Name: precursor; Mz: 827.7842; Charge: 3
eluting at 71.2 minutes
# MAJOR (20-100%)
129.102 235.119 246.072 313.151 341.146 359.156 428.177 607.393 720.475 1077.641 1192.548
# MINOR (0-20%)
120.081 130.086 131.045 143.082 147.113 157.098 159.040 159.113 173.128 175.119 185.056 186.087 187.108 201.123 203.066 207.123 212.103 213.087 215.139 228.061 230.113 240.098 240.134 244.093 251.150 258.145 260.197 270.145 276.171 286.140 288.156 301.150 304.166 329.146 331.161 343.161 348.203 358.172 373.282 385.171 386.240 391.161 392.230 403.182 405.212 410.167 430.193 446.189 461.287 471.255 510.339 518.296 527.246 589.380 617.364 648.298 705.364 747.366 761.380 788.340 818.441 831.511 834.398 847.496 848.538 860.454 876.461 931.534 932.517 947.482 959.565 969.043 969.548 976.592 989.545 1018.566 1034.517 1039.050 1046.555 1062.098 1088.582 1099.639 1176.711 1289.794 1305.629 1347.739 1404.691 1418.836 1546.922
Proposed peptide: (+43.01)-DSLSVNEFKELVTQQLPHLLK
Assignment confidence: 0.99
Close rivals: none
PTMs: carbamylation on the N-terminus
Chemical formula: C111H181N29O35
Share of listed intensity explained: 76%
Cleavages seen: 19 of 20
Source protein: Protein S100-A13 (S100A13, Q99584)
Order taken from the database: N6-E7
Matched peaks: y5 (607.393) | y9 (1077.641) | b4-H2O (428.177) | b2 (246.072) | b3-H2O (341.146) | y1-H2O (129.102) | PH internal (235.119) | b10 (1192.548) | b3 (359.156) | y6 (720.475) | y10 (1176.711) | y7 (848.538) | LPH internal (348.203) | y12 (1418.836) | y3 (373.282) | immonium F (120.081) | b4 (446.189) | y8 (976.592) | LPHL internal (461.287) | b1 (159.040) | b5-H2O (527.246) | y11 (1289.794) | NE internal (244.093) | y4 (510.339) | b2-H2O (228.061) | y1 (147.113) | y18^2 (1062.098) | SL-CO internal (173.128) | SLS-H2O internal (270.145) | NEF internal (391.161) | SL internal (201.123) | y7-NH3 (831.511) | TQ internal (230.113) | TQQ internal (358.172) | y16^2 13C (969.548) | a3 (331.161) | b7 (788.340) | FK internal (276.171) | y13 (1546.922) | SV-CO internal (159.113) | b11 (1305.629) | y2 (260.197) | a1 (131.045) | PH-CO internal (207.123) | SLS internal (288.156) | y8-NH3 (959.565) | KE-H2O internal (240.134) | VNE internal (343.161) | y16^2 (969.043) | HL internal (251.150) | SVNE internal (430.193) | EFK internal (405.212) | SVN internal (301.150) | TQQL internal (471.255) | b12 (1404.691) | TQ-H2O internal (212.103) | y1-NH3 (130.086) | KE internal (258.145) | SV internal (187.108) | FKEL internal (518.296) | y14^2 (847.496)

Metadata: Species: Homo sapiens. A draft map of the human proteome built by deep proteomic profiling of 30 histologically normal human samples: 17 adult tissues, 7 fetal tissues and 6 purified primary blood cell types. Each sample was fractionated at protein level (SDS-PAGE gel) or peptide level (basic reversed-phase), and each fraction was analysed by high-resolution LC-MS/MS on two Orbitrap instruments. The digest was prepared with trypsin. MS2 fragmentation method: HCD.